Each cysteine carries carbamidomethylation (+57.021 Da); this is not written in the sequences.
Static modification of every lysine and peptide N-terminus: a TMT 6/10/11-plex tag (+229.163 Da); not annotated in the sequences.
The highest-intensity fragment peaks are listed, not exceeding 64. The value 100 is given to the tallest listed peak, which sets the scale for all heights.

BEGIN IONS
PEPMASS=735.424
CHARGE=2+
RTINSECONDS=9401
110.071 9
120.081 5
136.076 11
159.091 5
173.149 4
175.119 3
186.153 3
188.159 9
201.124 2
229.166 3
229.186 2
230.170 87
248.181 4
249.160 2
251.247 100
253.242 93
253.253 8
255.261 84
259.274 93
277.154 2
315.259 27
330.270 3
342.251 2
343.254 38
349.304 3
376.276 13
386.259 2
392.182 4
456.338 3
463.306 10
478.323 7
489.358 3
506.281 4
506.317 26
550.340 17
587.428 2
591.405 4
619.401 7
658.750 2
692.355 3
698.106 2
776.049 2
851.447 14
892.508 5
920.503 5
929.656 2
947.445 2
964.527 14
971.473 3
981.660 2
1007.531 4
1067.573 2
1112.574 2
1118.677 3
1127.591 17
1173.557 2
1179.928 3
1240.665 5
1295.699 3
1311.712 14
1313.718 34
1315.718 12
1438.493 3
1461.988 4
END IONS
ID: LYLDWSSK 99%
Modifications: only the fixed ones
Formula: C64[13C]8H110N12[15N]2O18
Calculated mass: 1468.8332 Da
Intensity explained: 36%
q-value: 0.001
From protein: Dynein heavy chain, axonemal (MGAL_10B002920, A0A8B6BVQ6)
Position in protein: 437-444
Organism: Mytilus galloprovincialis
Observed mass: 1468.833 Da
Residues whose order the peaks leave open: D4-W5
Peak annotations: y1 at 376.28, y2 at 463.31, y3 at 550.34, y5 at 851.45, y6 at 964.53, y7 at 1127.59, b1 at 343.25, b2 at 506.32, b3 at 619.40, b5 at 920.50, b6 at 1007.53, a1 at 315.26, a2 at 478.32, a3 at 591.41, a5 at 892.51, internal YLD at 392.18, immonium Y at 136.08, immonium W at 159.09, whole tag at 230.17

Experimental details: organism=Mytilus galloprovincialis. Conditions of this sample: run type: fraction series; material: gills; mixed conditions: control, solvent control (acetone) and TDCPP 10 µg/L at 7 and 28 days; extract: high pH reversed-phase peptide fraction; fraction: fraction 7. The sample was digested using trypsin. Spectra from LTQ Orbitrap Elite.